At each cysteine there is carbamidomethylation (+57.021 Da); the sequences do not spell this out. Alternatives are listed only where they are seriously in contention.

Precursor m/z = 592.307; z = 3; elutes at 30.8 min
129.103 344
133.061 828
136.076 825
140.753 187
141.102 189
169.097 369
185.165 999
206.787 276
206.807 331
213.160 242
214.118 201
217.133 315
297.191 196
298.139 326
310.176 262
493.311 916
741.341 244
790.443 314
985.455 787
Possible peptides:
1. KPAPVPAEPFDNTTYK (highly likely, 90%)
Modified residues: none | Matched intensity: 59% | From protein: NADH dehydrogenase [ubiquinone] flavoprotein 3, mitochondrial (NDUFV3, P56181) | Observed mass: 1773.899 Da
Peak identities:
129.10  y1-H2O
136.08  imm Y
141.10  internal PA-CO
169.10  internal PA
297.19  b3
298.14  internal PAE
310.18  y2
493.31  b5
741.34  y6
790.44  b8
985.46  y8

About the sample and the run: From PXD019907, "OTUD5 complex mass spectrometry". Taxon: Homo sapiens. enzyme=trypsin. Instrument: Q Exactive HF, HCD.